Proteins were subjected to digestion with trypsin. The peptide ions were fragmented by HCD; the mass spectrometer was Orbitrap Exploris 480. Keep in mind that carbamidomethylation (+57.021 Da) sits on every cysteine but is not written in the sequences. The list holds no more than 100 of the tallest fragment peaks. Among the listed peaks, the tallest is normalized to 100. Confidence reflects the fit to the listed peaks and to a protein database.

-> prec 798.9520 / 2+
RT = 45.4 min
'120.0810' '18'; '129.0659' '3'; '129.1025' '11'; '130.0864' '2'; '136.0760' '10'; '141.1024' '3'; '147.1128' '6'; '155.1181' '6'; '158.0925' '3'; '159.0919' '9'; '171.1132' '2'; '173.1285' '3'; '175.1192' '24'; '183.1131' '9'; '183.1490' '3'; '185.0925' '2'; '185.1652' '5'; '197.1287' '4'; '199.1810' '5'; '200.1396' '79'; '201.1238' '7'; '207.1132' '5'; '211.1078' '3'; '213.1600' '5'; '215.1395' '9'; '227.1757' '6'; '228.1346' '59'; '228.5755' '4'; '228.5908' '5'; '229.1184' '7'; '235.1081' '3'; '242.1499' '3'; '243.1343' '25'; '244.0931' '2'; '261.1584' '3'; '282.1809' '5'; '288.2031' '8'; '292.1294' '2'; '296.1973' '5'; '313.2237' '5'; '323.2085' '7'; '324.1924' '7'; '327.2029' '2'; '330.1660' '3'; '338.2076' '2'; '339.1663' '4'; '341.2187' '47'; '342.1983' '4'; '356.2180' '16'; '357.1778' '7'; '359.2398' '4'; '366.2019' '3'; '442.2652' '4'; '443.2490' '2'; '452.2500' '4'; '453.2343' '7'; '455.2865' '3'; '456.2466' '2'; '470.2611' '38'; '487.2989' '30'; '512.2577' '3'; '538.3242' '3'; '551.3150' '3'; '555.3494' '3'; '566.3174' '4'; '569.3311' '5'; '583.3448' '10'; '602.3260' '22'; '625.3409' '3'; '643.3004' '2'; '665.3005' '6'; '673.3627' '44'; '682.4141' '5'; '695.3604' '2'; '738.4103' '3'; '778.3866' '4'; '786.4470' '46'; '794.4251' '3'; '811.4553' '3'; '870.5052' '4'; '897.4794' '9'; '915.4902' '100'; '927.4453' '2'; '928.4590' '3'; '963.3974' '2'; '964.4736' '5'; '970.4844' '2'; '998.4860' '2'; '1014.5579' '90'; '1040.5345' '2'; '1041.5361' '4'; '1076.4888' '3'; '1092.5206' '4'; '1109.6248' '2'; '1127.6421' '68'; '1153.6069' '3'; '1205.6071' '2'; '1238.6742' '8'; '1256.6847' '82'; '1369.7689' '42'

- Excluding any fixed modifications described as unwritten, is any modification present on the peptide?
  Negative.

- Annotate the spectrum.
  - 175.1192: y1
- 288.2031: y2
- 359.2398: y3
- 487.2989: y4
- 602.3260: y5
- 673.3627: y6
- 786.4470: y7
- 915.4902: y8
- 1014.5579: y9
- 1127.6421: y10
- 1256.6847: y11
- 1369.7689: y12
- 228.1346: b2
- 341.2187: b3
- 470.2611: b4
- 583.3448: b5
- 682.4141: b6
- 811.4553: b7
- 1238.6742: b11
- 158.0925: y1-17
- 897.4794: y8-18
- 1109.6248: y10-18
- 211.1078: b2-17
- 323.2085: b3-18
- 324.1924: b3-17
- 452.2500: b4-18
- 453.2343: b4-17
- 566.3174: b5-17
- 794.4251: b7-17
- 200.1396: a2
- 313.2237: a3
- 442.2652: a4
- 555.3494: a5
- 185.1652: internal-LV-28
- 199.1810: internal-LL-28
- 201.1238: internal-VE-28
- 213.1600: internal-LV
- 215.1395: internal-LE-28
- 227.1757: internal-LL
- 229.1184: internal-VE
- 243.1343: internal-LE
- 244.0931: internal-DQ
- 338.2076: internal-LLE-18
- 356.2180: internal-LLE
- 455.2865: internal-LELV

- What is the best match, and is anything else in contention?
  NLLELVELADQALR [firm]

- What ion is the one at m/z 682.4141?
  The peak at m/z 682.4141 is assigned to b6, which represents the first 6 residues (NLLELV), charge 1+.